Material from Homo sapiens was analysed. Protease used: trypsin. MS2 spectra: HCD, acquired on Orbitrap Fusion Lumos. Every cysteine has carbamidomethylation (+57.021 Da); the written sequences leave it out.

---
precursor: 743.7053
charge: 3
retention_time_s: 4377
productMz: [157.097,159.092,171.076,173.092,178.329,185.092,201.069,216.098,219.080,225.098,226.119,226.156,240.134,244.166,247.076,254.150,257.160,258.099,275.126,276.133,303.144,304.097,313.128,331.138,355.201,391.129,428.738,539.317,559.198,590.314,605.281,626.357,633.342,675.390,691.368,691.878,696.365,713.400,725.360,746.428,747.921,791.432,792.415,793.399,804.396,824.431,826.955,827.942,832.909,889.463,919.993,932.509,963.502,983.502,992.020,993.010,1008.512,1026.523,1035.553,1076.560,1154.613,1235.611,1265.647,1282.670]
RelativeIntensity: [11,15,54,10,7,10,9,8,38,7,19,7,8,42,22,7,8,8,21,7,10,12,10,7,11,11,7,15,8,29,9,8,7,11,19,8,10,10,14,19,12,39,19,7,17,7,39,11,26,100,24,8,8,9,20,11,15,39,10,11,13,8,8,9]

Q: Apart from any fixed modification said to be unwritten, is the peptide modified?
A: Yes, modified as follows: deamidation on N1.

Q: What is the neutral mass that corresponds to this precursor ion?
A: From (m/z − 1.00728) × 3 we get 2228.094 Da.

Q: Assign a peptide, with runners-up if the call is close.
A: N[+0.9840]MGSWASLVQKHPTTPSSTAK
Match probability: 98%

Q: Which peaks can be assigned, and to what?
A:
- y6, 590.314
- y7, 691.368
- y8, 792.415
- y9, 889.463
- y10, 1026.523
- y11, 1154.613
- y12, 1282.670
- y14++, 747.921
- y15++, 791.432
- y16++, 826.955
- y17++, 919.993
- y18++, 963.502
- y19++, 992.020
- b2, 247.076
- b3, 304.097
- b4, 391.129
- y10-H2O, 1008.512
- y12-NH3, 1265.647
- y19-NH3++, 983.502
- b5-H2O, 559.198
- a2, 219.080
- internal-PS-CO, 157.097
- internal-TA, 173.092
- internal-PS, 185.092
- internal-QK, 257.160
- imm W, 159.092

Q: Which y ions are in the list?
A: y6, y7, y8, y9, y10, y11, y12, y14, y15, y16, y17, y18 and y19.

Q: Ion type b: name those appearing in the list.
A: b2, b3 and b4.

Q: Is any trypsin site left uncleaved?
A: 1 missed, following K11.

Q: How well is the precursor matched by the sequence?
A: Calculated m/z: 743.7038; error: +2.0 ppm.